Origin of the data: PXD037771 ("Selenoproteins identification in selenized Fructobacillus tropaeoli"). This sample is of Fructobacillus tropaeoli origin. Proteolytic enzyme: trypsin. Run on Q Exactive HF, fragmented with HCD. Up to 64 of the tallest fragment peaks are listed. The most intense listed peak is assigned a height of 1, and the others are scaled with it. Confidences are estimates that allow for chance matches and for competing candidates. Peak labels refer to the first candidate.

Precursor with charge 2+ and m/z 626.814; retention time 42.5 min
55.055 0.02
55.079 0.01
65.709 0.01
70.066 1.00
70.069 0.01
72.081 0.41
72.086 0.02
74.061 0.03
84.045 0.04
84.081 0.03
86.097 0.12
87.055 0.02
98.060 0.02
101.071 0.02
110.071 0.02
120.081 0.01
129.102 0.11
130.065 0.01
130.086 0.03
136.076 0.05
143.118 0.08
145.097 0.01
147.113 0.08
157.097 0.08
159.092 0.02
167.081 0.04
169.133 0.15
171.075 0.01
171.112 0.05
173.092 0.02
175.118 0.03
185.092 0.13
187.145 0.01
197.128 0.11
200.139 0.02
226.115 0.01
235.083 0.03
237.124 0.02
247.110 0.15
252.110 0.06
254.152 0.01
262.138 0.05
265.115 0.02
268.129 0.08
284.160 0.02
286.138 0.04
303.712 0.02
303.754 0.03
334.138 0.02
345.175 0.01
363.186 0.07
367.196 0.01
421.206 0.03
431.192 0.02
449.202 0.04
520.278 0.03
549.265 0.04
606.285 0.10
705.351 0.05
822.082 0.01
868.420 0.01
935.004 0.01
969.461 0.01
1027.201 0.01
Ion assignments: 147.11: y1 +K, 262.14: y2 +D, 363.19: y3 +T, 549.27: y4 +W, 606.29: y5 +G, 705.35: y6 +V, 868.42: y7 +Y, 969.46: y8 +T, 197.13: b2 +VP, 284.16: b3 +S, 129.10: y1-H2O, 130.09: y1-NH3, 345.18: y3-H2O, 367.20: b4-H2O, 169.13: a2, 157.10: int(VG), 167.08: int(PS-H2O), 185.09: int(PS), 237.12: int(TY-CO), 265.12: int(TY), 268.13: int(PST-H2O), 286.14: int(PST), 421.21: int(TYVG), 449.20: int(PSTY), 70.07: imm P, 72.08: imm V, 74.06: imm T, 84.08: imm K-NH3, 136.08: imm Y, 159.09: imm W
Interpretation: VPSTYVGWTDK
P(correct): 0.99
Other contenders: none
Mods: none
Matched intensity: 74%
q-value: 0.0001
Protein match: Alanine--tRNA ligase (alaS, A0ABM9MYZ5)
Protein positions: 463-473
Precursor neutral mass: 1251.613 Da